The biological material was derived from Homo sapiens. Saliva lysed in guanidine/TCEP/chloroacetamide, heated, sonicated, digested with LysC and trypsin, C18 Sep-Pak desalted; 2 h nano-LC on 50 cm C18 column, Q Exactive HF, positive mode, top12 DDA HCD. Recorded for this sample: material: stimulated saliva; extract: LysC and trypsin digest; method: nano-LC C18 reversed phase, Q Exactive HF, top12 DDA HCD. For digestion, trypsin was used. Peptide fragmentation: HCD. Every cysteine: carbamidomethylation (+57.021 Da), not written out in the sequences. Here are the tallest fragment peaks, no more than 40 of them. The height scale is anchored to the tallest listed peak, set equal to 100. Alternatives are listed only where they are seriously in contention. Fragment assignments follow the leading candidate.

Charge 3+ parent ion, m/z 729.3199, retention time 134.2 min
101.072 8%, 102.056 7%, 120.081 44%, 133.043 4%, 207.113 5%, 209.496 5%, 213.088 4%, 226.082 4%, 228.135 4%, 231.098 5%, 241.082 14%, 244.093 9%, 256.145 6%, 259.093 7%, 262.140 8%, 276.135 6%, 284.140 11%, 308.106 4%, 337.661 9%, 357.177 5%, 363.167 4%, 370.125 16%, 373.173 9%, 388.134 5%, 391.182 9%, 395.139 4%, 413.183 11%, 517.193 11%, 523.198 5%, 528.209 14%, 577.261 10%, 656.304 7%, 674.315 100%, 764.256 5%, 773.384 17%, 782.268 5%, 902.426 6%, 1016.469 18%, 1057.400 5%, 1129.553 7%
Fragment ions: {"101.072": "Q immonium", "102.056": "a1", "120.081": "F immonium", "133.043": "C(cam) immonium", "226.082": "NE-H2O internal", "228.135": "IN internal", "231.098": "a2", "241.082": "b2-H2O", "244.093": "NE internal", "256.145": "PW-CO internal", "259.093": "b2", "262.140": "y2", "276.135": "FQ internal", "284.140": "PW internal", "308.106": "FC internal", "337.661": "y5 2+", "357.177": "INE internal", "363.167": "SFQ internal", "370.125": "b3-H2O", "373.173": "y3-H2O", "388.134": "b3", "391.182": "y3", "395.139": "FCS internal", "413.183": "PWE internal", "517.193": "b4-H2O", "523.198": "CSFQ internal", "528.209": "PWED internal", "577.261": "y4", "656.304": "y5-H2O", "674.315": "y5", "764.256": "b6-H2O", "773.384": "y6", "782.268": "b6", "902.426": "y7", "1016.469": "y8", "1057.400": "b8", "1129.553": "y9"}
Plausible peptides:
#1 EEEFCSFQINEVPWEDK, almost certain, 99%
PTMs: only the fixed ones
Elemental formula: C97H136N22O34S
Matched intensity: 97%
Cleavages seen: 11 of 16
Protein: Cystatin-D (CST5, P28325)
Location: 115-131
Measured neutral mass: 2184.938 Da
Order not fixed by the main ion series: F4-S6, F7-Q8, D16-K17